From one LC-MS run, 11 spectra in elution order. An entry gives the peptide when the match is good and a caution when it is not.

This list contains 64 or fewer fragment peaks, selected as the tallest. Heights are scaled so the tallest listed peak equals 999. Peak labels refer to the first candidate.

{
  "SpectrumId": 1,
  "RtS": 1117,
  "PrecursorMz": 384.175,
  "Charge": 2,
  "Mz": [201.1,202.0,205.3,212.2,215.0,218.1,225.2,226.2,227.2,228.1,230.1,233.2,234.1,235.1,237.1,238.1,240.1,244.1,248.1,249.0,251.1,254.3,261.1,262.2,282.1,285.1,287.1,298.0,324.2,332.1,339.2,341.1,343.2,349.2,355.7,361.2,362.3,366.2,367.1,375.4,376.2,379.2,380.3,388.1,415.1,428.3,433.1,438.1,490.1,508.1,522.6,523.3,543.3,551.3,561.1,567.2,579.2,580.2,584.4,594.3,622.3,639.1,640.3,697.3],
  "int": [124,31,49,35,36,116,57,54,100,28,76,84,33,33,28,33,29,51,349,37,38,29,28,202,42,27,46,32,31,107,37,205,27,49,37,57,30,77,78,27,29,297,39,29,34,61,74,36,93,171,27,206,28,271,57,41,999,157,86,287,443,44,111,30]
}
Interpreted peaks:
248.1 y2
379.2 y3
508.1 y4
579.2 y5
230.1 y2-H2O
490.1 y4-H2O
380.3 y3 isotope
580.2 y5 isotope
Sequence: GMAEMTK
Est. probability: 90%

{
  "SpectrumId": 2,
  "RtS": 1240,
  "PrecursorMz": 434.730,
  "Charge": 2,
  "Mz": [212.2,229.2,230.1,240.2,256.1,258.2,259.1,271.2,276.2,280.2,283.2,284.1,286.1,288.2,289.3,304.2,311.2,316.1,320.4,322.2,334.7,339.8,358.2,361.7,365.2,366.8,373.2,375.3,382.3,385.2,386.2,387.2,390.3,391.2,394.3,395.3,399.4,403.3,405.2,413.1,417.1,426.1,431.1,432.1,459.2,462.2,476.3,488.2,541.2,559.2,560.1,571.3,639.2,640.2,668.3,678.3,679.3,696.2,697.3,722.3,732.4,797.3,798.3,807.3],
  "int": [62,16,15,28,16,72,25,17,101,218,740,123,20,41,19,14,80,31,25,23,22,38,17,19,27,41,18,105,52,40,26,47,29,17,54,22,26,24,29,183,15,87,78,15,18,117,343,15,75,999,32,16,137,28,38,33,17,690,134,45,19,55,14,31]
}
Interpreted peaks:
288.2 y2
375.3 y3
476.3 y4
639.2 y5
696.2 y6
797.3 y7
678.3 y6-H2O
212.2 b3-H2O
365.2 a4
640.2 y5 isotope
697.3 y6 isotope
798.3 y7 isotope
Sequence: ATGYTSIR
Est. probability: 95%

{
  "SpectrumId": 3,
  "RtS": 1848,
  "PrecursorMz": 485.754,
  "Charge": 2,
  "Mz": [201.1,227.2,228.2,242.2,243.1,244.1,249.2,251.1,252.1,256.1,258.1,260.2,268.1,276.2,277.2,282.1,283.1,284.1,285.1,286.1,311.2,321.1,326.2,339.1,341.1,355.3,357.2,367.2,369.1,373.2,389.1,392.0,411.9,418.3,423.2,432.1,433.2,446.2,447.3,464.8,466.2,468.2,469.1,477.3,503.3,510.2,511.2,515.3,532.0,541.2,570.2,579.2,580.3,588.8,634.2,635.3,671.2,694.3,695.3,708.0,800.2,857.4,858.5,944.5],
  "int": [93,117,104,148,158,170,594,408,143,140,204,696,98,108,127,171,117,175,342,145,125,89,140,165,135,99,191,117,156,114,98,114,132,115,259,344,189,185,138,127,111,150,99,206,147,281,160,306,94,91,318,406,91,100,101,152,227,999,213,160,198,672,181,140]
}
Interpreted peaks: none
Sequence: no confident match

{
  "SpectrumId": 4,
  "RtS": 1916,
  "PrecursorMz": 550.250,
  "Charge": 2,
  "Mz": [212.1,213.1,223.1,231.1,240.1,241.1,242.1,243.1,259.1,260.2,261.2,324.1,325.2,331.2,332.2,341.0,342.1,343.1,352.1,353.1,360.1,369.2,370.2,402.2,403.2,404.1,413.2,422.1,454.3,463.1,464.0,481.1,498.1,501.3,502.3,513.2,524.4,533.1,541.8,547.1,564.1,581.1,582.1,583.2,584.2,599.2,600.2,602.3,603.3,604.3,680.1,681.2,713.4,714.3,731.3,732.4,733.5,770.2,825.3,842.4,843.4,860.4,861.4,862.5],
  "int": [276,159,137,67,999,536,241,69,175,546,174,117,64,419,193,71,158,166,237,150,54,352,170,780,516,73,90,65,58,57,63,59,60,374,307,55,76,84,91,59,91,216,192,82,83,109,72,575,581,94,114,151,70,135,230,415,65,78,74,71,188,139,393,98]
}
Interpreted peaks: none
Sequence: unknown

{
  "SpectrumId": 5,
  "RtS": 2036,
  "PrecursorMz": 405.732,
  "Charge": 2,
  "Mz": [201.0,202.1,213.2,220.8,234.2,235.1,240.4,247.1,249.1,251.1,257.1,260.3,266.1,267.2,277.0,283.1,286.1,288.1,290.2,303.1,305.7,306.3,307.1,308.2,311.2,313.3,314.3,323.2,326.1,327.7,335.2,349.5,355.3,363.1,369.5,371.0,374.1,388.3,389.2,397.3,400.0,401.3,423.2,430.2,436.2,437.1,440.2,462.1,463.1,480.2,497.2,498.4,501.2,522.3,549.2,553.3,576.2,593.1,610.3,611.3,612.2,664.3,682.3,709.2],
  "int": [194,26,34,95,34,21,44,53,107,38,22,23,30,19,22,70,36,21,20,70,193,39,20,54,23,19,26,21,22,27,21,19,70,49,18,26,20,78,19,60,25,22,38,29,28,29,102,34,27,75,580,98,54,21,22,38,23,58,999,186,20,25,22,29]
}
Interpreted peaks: none
Sequence: none found

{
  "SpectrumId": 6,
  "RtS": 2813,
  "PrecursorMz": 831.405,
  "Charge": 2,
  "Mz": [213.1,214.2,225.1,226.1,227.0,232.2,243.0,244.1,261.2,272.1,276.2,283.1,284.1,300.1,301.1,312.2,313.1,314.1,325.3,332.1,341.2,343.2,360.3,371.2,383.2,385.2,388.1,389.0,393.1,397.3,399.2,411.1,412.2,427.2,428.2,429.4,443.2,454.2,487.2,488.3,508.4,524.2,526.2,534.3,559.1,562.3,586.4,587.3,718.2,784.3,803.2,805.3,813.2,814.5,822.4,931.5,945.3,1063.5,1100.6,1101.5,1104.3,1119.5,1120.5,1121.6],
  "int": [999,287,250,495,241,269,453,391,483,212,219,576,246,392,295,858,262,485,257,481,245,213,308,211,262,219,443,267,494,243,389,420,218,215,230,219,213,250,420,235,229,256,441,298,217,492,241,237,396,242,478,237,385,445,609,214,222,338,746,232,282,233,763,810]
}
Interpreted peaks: none
Sequence: unidentified

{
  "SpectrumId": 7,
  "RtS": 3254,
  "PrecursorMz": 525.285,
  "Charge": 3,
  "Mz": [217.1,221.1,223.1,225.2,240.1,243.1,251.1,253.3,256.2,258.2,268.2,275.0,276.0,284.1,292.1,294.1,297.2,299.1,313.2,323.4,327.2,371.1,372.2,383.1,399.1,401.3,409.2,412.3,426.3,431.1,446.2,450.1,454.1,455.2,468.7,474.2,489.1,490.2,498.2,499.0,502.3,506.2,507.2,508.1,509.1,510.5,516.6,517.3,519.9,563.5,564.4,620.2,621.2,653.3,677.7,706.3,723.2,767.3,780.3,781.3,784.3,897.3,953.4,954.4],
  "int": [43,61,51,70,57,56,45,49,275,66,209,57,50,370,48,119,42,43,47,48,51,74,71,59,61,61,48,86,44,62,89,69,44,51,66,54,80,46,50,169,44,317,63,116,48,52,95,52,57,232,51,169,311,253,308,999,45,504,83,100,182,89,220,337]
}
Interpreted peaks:
401.3 y3
499.0 y7^2
563.5 y8^2
621.2 y9^2
677.7 y10^2
706.3 y11^2
221.1 b2
506.2 b8^2
Sequence: YGLDELRYYLLR
Est. probability: 95%

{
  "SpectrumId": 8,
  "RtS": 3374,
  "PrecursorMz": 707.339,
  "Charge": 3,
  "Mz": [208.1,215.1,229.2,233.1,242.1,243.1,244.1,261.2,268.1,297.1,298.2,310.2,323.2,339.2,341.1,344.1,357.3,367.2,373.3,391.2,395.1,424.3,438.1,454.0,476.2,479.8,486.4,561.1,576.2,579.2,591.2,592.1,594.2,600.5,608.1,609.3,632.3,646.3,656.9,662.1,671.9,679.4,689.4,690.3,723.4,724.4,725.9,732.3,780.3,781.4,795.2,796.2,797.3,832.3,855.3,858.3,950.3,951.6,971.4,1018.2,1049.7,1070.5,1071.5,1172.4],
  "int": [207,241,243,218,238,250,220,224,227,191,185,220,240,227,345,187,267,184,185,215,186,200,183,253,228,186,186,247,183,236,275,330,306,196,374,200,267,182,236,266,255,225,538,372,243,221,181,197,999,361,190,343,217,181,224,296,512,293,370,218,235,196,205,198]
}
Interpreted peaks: none
Sequence: not identified

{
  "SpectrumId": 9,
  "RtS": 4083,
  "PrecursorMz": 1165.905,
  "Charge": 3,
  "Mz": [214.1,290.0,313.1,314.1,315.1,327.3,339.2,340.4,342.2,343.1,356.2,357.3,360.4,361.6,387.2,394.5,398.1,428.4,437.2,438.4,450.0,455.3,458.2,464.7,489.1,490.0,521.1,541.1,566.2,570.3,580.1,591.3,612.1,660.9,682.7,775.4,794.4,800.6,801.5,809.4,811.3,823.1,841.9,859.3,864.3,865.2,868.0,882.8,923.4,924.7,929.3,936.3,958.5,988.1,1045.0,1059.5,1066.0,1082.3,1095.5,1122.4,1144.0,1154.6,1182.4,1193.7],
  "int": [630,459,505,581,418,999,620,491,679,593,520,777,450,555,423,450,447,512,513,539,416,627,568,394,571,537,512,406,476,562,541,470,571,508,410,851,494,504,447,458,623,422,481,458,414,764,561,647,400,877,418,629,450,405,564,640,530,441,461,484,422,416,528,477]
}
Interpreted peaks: none
Sequence: no peptide assigned

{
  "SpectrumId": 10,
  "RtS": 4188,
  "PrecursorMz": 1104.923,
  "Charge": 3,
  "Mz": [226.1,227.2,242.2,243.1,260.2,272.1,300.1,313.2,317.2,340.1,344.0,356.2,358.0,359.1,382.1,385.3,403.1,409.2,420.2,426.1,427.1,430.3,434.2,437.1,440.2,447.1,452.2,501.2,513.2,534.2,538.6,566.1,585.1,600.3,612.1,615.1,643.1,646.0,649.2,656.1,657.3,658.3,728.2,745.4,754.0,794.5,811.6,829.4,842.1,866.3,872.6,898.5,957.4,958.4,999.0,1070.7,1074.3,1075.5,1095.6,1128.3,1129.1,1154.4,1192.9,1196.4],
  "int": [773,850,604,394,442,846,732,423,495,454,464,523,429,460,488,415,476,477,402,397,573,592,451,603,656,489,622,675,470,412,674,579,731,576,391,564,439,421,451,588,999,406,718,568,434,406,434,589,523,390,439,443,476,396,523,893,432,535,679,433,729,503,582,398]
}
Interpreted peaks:
260.2 y2
317.2 y3
430.3 y4
501.2 y5
600.3 y6
657.3 y7
829.4 y9
957.4 y10
1070.7 y11
300.1 b3
447.1 b4
272.1 a3
658.3 y7 isotope
Sequence: GNQM(ox)PDDVNALSPQIIIGAQYIQTAGVALGLK at M+1
Est. probability: 90%

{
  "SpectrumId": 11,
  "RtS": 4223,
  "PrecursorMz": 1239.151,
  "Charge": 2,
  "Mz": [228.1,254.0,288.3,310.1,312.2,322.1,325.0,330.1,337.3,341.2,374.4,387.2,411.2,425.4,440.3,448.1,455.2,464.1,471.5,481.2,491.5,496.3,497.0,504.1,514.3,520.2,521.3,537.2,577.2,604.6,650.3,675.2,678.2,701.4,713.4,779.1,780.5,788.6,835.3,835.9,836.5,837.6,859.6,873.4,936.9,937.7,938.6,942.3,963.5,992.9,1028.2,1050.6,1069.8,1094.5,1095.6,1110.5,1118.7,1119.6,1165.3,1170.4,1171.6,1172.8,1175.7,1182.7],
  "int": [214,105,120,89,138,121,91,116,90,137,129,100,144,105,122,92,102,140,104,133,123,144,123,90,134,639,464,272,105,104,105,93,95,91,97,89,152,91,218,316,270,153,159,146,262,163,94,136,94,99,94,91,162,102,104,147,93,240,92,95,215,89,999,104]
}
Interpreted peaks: none
Sequence: unidentified

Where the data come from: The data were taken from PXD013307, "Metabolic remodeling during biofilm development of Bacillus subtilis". Derived from Bacillus subtilis subsp. subtilis NCIB 3610 = ATCC 6051 = DSM 10. Sample details: strain: NCIB 3610; material: pellicle biofilm cells; time: 32 h. Digested with trypsin. Frag. method: HCD. Fragment m/z values are accurate only to about 0.5.